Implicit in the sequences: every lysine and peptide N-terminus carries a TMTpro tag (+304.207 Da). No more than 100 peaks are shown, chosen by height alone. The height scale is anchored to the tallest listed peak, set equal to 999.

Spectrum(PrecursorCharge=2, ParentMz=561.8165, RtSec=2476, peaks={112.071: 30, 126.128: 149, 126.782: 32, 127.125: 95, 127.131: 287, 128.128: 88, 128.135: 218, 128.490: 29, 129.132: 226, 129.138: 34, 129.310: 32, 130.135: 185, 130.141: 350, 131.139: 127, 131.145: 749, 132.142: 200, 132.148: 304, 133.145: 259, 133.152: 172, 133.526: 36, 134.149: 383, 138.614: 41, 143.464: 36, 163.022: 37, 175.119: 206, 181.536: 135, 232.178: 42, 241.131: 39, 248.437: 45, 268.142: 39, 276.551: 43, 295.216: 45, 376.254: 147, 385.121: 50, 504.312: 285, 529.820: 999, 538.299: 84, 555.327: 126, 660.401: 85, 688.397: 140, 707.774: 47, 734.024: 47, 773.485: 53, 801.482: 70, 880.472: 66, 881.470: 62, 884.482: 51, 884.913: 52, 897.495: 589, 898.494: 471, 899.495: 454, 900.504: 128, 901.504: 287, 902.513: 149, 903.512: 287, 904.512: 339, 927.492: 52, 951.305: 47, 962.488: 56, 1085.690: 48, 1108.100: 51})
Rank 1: AQPSLM[Oxidation]R (secure)
PTMs: oxidation on M6
Molecular formula: C41[13C]7H84N12[15N]2O14S
Calculated mass: 1121.6188 Da
Mass error: -0.3 ppm
Matched intensity: 59%
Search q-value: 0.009
Organism: Mus musculus
Order not shown by the fragments: P3-S4
Fragment ions:
175.119,y1
376.254,b1
504.312,b2
688.397,b4
801.482,b5
555.327,y5-CH4SO
660.401,a4
773.485,a5
529.820,prec-CH4SO++
126.128,reporter ion
127.125,reporter ion
127.131,reporter ion
128.128,reporter ion
128.135,reporter ion
129.132,reporter ion
129.138,reporter ion
130.135,reporter ion
130.141,reporter ion
131.139,reporter ion
131.145,reporter ion
132.142,reporter ion
132.148,reporter ion
133.145,reporter ion
133.152,reporter ion
134.149,reporter ion

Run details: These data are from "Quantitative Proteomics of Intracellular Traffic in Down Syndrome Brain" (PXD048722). Species of origin: Mus musculus. The study asks whether chronic fluoxetine treatment in young adulthood changes the synaptic proteome of the cerebral cortex in the Ts65Dn Down syndrome mouse model compared with euploid littermates. Male trisomic and euploid mice received fluoxetine or water from 28 to 88 days of age (4 per group), and synaptic fractions were compared by multiplexed quantitative proteomics. The sample: strain: Ts65Dn x B6C3F1 offspring; material: cerebral cortex synaptic fraction; extract: Triton-insoluble synaptic fraction. Proteins were digested with trypsin. The peptides were measured on Orbitrap Fusion.